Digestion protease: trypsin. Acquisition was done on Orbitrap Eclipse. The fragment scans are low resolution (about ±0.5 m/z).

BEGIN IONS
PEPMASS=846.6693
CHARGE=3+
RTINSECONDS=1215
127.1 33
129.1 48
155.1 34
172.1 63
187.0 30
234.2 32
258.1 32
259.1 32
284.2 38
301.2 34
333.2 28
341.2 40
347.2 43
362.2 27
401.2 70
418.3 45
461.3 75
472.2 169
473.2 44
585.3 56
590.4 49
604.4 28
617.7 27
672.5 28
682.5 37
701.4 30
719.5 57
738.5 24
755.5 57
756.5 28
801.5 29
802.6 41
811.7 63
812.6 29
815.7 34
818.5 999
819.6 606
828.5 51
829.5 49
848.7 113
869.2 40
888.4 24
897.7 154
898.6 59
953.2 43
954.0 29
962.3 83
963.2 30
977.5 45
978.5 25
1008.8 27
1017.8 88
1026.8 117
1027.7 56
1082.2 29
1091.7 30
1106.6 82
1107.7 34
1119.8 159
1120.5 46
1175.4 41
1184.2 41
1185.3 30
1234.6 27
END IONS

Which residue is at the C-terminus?
It is arginine (R).

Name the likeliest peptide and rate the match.
GNEGEEEGDEEEKEEEEEGATGR
Confidence: 99%

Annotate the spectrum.
172.1 (b2), 301.2 (b3), 333.2 (y3), 461.3 (y5), 590.4 (y6), 682.5 (y12++), 701.4 (y7-H2O), 719.5 (y7), 811.7 (y14++), 848.7 (y8), 869.2 (y15++), 897.7 (y16++), 962.3 (y17++), 977.5 (y9), 978.5 (y9 iso1), 1017.8 (y18-H2O++), 1026.8 (y18++), 1106.6 (y10), 1107.7 (y10 iso1), 1119.8 (y20++), 1184.2 (y21++), 1234.6 (y11)

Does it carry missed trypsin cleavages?
1 in total, after K13.